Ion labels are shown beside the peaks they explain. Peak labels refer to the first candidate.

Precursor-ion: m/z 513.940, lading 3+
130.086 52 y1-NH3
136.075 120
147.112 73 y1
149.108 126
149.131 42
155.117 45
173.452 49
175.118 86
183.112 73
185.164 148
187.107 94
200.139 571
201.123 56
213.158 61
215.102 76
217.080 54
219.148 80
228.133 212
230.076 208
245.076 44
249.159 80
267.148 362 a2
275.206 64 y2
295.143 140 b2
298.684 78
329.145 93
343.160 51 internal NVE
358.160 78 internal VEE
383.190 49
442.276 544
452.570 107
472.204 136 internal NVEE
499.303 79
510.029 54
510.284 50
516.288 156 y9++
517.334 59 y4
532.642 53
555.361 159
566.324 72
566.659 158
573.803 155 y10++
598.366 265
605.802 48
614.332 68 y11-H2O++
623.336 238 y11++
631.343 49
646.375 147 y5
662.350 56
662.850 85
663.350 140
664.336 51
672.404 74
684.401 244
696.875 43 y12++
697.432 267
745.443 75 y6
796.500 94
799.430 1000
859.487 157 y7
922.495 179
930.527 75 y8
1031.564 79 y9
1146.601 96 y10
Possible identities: {"FFVDTANVEEIKK": "99%"}
PTMs: none
Molecular formula: C71H110N16O22
Theoretical neutral mass: 1538.7981 Da

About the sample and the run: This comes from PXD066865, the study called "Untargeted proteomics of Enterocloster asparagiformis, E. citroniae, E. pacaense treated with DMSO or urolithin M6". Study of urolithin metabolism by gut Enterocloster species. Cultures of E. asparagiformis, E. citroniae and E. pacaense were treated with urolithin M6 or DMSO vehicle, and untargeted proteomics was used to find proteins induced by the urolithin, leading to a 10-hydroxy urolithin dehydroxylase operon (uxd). Sample details: material: cell lysate; treatment: vehicle (DMSO); time: 4 h. The digest was prepared with trypsin. Mass spectrometer used: Orbitrap Fusion.